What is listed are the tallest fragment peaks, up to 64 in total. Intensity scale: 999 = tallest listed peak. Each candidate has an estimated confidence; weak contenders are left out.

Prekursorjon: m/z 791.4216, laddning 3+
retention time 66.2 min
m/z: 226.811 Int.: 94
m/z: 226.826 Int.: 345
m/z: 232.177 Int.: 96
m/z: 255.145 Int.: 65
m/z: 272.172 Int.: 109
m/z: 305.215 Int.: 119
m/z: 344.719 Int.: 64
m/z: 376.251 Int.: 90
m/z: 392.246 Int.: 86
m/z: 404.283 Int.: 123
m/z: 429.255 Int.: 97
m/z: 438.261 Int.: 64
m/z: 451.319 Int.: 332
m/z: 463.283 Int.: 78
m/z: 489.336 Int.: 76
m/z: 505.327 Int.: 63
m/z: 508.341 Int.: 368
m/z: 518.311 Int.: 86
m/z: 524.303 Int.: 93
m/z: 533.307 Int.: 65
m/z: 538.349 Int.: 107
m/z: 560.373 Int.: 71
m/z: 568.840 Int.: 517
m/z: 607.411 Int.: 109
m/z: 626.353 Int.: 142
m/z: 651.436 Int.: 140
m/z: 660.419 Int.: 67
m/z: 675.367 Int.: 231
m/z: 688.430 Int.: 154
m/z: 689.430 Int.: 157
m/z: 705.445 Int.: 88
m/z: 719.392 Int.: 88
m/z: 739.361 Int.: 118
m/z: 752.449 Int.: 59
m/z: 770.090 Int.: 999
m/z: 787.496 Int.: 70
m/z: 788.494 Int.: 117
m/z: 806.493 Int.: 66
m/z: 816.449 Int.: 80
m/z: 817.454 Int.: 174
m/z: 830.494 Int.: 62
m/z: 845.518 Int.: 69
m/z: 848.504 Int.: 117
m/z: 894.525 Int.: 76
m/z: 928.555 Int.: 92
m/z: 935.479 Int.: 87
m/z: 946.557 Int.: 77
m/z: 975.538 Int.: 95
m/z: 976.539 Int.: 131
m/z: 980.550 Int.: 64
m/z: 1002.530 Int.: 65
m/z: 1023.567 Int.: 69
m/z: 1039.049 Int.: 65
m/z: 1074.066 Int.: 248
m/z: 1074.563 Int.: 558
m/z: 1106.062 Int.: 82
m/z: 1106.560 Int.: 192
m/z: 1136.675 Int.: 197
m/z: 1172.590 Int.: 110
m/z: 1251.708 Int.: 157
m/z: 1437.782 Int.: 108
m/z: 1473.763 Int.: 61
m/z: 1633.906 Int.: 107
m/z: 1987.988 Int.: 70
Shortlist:
1) (tmtpro)-SAM(ox)EPVWN(deam)GK(tmtpro)EFVPR (confidence 99%)
Mods: a TMTpro tag on the N-terminus, oxidation on M3, deamidation on N8 and a TMTpro tag on K10
Elemental formula: C95[13C]14H168N22[15N]4O30S
Precursor mass error: -2.6 ppm
Intensity explained: 40%
Cleavages seen: 8 of 14
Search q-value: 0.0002
Order taken from the database: M3-E4, P5-V6, G9-E11, F12-V13, P14-R15
Explained peaks: 272.172 [y2], 518.311 [y4], 1136.675 [y7], 568.840 [y7 2+], 1251.708 [y8], 626.353 [y8 2+], 1437.782 [y9], 719.392 [y9 2+], 1633.906 [y11], 817.454 [y11 2+], 392.246 [b1], 463.283 [b2], 739.361 [b4], 935.479 [b6], 255.145 [y2-NH3], 675.367 [b4-CH4SO], 1172.590 [b8-CH4SO], 770.090 [prec-CH4SO 3+], 305.215 [cleaved tag]

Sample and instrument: enzyme=trypsin. Acquisition was done on Orbitrap Fusion Lumos.